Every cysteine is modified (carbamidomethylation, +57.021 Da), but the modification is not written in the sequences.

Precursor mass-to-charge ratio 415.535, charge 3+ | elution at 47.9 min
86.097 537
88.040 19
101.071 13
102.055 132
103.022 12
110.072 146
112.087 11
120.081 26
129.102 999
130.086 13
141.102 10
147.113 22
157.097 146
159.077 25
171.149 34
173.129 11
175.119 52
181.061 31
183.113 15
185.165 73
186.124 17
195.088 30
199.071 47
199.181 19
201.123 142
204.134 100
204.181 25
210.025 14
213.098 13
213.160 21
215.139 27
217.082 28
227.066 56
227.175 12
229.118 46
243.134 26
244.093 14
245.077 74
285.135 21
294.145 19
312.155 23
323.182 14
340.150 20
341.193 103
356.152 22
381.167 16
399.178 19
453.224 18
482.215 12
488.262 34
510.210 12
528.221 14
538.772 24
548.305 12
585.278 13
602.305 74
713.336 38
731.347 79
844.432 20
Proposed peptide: GVEDLENFHGK (prob. 99%)
Modifications: none; Formula: C54H81N15O19; Bonds covered: 8 of 10; Residues whose order the peaks leave open: G1-V2, E3-D4
Labelled peaks: 86.097: imm. L/I | 88.040: imm. D | 102.055: imm. E | 110.072: imm. H | 120.081: imm. F | 129.102: a2 | 130.086: y1-NH3 | 147.113: y1 | 157.097: b2 | 186.124: y2-H2O | 195.088: int(HG) | 201.123: int(VE-CO) | 204.134: y2 | 215.139: int(LE-CO) | 217.082: int(ED-CO) | 227.066: int(ED-H2O) | 229.118: int(VE) | 243.134: int(LE) | 244.093: int(EN) | 245.077: int(ED) | 285.135: int(FH) | 323.182: y3-H2O | 341.193: y3 | 399.178: int(NFH) | 488.262: y4 | 528.221: int(ENFH) | 585.278: y5-NH3 | 602.305: y5 | 713.336: y6-H2O | 731.347: y6 | 844.432: y7

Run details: Proteolytic enzyme: trypsin. Run on Q Exactive.